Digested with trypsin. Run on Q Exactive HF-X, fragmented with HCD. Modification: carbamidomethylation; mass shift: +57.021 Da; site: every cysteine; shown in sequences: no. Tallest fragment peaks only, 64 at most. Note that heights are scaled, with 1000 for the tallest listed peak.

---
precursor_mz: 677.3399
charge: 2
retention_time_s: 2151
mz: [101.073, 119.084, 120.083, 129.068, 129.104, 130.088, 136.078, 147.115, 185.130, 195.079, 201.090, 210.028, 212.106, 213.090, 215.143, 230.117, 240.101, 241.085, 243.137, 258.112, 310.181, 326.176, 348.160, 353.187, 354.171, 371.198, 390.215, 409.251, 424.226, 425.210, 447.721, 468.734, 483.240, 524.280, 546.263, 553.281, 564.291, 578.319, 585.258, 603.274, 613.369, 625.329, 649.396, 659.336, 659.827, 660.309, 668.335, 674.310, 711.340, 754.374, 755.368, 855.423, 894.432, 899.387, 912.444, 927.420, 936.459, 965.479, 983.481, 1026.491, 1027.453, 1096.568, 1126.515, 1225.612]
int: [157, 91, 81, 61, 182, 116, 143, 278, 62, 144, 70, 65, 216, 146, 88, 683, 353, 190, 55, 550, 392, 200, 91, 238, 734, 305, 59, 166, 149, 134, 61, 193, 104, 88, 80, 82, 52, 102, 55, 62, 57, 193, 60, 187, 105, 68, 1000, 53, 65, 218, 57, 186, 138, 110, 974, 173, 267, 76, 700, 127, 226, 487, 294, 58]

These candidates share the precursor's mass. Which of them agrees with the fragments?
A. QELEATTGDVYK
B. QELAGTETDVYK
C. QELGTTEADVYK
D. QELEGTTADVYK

B
Matched b and y ion counts: 9 for A, 13 for B, 9 for C and 9 for D.

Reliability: 99%
Assignments: {"101.073": "a1", "129.068": "int. AG", "129.104": "y1-H2O", "130.088": "y1-NH3", "136.078": "imm(Y)", "147.115": "y1", "185.130": "int. LA", "215.143": "int. EL-CO", "230.117": "a2", "240.101": "b2-H2O", "241.085": "b2-NH3", "243.137": "int. EL", "258.112": "b2", "310.181": "y2", "353.187": "b3-H2O", "354.171": "b3-NH3", "371.198": "b3", "409.251": "y3", "424.226": "b4-H2O", "425.210": "b4-NH3", "447.721": "y8-H2O^2", "483.240": "y9-H2O^2", "524.280": "y4", "625.329": "y5", "668.335": "precursor-H2O^2", "711.340": "b7-H2O", "754.374": "y6", "855.423": "y7", "894.432": "y8-H2O", "912.444": "y8", "927.420": "b9-H2O", "965.479": "y9-H2O", "983.481": "y9", "1026.491": "b10-H2O", "1096.568": "y10", "1225.612": "y11"}